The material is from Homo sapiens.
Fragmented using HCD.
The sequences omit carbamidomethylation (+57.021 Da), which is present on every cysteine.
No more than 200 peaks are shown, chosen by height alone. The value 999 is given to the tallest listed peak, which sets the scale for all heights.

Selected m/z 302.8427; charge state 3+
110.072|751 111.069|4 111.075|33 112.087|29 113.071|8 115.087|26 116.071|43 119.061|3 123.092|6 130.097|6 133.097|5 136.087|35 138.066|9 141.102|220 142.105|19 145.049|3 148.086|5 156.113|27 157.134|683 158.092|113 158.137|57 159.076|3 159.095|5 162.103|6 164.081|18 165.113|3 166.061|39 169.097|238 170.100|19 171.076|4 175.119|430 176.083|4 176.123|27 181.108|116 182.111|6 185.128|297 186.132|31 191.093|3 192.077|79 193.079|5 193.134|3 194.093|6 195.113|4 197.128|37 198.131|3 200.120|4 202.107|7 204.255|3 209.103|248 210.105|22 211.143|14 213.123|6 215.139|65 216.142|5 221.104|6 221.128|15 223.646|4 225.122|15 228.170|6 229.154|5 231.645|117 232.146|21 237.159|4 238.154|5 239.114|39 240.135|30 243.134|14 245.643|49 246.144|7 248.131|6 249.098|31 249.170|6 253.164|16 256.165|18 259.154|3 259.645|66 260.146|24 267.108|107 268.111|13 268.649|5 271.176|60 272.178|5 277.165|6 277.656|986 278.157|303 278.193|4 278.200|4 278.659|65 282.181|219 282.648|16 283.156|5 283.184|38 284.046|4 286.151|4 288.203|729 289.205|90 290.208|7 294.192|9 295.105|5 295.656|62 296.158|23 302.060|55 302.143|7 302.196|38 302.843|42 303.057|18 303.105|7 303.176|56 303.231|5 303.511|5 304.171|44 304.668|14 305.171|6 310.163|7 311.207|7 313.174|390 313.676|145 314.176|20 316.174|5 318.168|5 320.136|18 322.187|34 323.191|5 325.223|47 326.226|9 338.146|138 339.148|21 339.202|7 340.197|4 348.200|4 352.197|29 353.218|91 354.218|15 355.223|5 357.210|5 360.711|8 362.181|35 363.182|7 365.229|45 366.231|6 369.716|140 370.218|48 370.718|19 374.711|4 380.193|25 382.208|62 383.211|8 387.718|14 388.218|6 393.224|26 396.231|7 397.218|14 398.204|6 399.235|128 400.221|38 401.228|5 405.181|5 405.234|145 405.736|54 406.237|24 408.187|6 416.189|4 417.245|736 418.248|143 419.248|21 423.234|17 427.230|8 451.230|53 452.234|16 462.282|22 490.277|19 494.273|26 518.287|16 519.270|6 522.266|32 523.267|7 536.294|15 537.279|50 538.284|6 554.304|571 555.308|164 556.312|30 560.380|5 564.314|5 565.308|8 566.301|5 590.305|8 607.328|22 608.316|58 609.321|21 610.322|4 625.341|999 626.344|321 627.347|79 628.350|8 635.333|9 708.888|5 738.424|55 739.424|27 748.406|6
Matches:
* PALAHELR (99%)
Elemental formula: C40H67N13O11; Monoisotopic mass: 905.5083 Da; Matched intensity: 88%; Backbone bonds with an ion: 7 of 7; From protein: Methanethiol oxidase (SELENBP1, Q13228); Measured neutral mass: 905.506 Da; Residues the ladder does not order: none
Matched peaks:
* 110.072 = H immonium
* 111.075 = H immonium M+1
* 112.087 = R-NH3 immonium
* 141.102 = a2
* 142.105 = a2 M+1
* 157.134 = internal-AL-CO
* 158.092 = y1-NH3
* 158.137 = internal-AL-CO M+1
* 159.095 = y1-NH3 M+1
* 169.097 = b2
* 170.100 = b2 M+1
* 175.119 = y1
* 176.123 = y1 M+1
* 181.108 = internal-AH-CO
* 182.111 = internal-AH-CO M+1
* 185.128 = internal-AL
* 186.132 = internal-AL M+1
* 200.120 = y3-H2O++
* 209.103 = internal-AH
* 210.105 = internal-AH M+1
* 215.139 = internal-EL-CO
* 216.142 = internal-EL-CO M+1
* 225.122 = internal-EL-H2O
* 239.114 = internal-HE-CO
* 243.134 = internal-EL
* 245.643 = b5++
* 246.144 = b5++ M+1
* 249.098 = internal-HE-H2O
* 256.165 = internal-ALA
* 267.108 = internal-HE
* 268.111 = internal-HE M+1
* 268.649 = y4-H2O++
* 271.176 = y2-NH3
* 272.178 = y2-NH3 M+1
* 277.656 = y4++
* 278.157 = y4++ M+1
* 278.659 = y4++ M+2
* 282.181 = b3
* 283.184 = b3 M+1
* 288.203 = y2
* 289.205 = y2 M+1
* 290.208 = y2 M+2
* 302.843 = precursor+++
* 310.163 = b6++
* 313.174 = y5++
* 313.676 = y5++ M+1
* 314.176 = y5++ M+2
* 320.136 = internal-AHE-H2O
* 322.187 = internal-LAH
* 323.191 = internal-LAH M+1
* 325.223 = a4
* 326.226 = a4 M+1
* 338.146 = internal-AHE
* 339.148 = internal-AHE M+1
* 353.218 = b4
* 354.218 = b4 M+1
* 355.223 = b4 M+2
* 360.711 = y6-H2O++
* 362.181 = internal-HEL-H2O
* 363.182 = internal-HEL-H2O M+1
* 369.716 = y6++
* 370.218 = y6++ M+1
* 370.718 = y6++ M+2
* 380.193 = internal-HEL
* 393.224 = internal-ALAH
* 396.231 = y7-H2O++
* 399.235 = y3-H2O
* 400.221 = y3-NH3
* 401.228 = y3-NH3 M+1
* 405.234 = y7++
* 405.736 = y7++ M+1
* 406.237 = y7++ M+2
* 417.245 = y3
* 418.248 = y3 M+1
* 419.248 = y3 M+2
* 451.230 = internal-LAHE
* 452.234 = internal-LAHE M+1
* 462.282 = a5
* 490.277 = b5
* 536.294 = y4-H2O
* 537.279 = y4-NH3
* 538.284 = y4-NH3 M+1
* 554.304 = y4
* 555.308 = y4 M+1
* 556.312 = y4 M+2
* 607.328 = y5-H2O
* 608.316 = y5-NH3
* 609.321 = y5-NH3 M+1
* 610.322 = y5-NH3 M+2
* 625.341 = y5
* 626.344 = y5 M+1
* 627.347 = y5 M+2
* 628.350 = y5 M+3
* 738.424 = y6
* 739.424 = y6 M+1